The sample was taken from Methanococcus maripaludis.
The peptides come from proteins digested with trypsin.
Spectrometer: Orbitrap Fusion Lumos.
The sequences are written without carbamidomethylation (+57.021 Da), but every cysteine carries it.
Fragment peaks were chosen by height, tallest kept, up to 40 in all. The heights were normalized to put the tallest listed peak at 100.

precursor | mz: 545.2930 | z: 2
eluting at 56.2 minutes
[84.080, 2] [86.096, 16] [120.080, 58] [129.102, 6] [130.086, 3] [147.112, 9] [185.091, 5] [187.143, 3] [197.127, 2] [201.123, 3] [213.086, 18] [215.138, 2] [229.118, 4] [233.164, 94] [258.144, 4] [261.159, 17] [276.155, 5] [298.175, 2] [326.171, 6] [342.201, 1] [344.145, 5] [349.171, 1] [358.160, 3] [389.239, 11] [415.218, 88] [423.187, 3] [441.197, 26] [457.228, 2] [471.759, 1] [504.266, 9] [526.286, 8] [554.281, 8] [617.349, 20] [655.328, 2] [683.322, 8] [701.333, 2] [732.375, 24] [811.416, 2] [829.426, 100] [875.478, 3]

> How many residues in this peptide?
9 amino acid residues.

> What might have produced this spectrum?
1) FLPDIDLEK	0.99

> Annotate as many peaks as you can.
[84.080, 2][immonium K-NH3] [86.096, 16][immonium L/I] [120.080, 58][immonium F] [129.102, 6][y1-H2O+] [130.086, 3][y1-NH3+] [147.112, 9][y1+] [185.091, 5][int(PD-CO)] [187.143, 3][unknown] [197.127, 2][unknown] [201.123, 3][int(DI-CO)] [213.086, 18][int(PD)] [215.138, 2][unknown] [229.118, 4][int(DI)] [233.164, 94][a2+] [258.144, 4][y2-H2O+] [261.159, 17][b2+] [276.155, 5][y2+] [298.175, 2][unknown] [326.171, 6][int(LPD)] [342.201, 1][int(IDL)] [344.145, 5][int(DID)] [349.171, 1][unknown] [358.160, 3][int(DLE)] [389.239, 11][y3+] [415.218, 88][y7++] [423.187, 3][unknown] [441.197, 26][int(PDID)] [457.228, 2][int(DIDL)] [471.759, 1][y8++] [504.266, 9][y4+] [526.286, 8][unknown] [554.281, 8][int(PDIDL)] [617.349, 20][y5+] [655.328, 2][unknown] [683.322, 8][int(PDIDLE)] [701.333, 2][unknown] [732.375, 24][y6+] [811.416, 2][y7-H2O+] [829.426, 100][y7+] [875.478, 3][unknown]

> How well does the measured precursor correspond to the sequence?
Theoretical m/z 545.2950; mass error -3.6 ppm.

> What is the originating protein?
Transitional endoplasmic reticulum ATPase (HNP85_001613, A0A8T4H7K9), residues 456 to 464 (other genes whose proteins hold it: 9).

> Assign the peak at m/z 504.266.
The peak at m/z 504.266 is the ion y4+, which here means the last 4 residues (DLEK), charge 1+.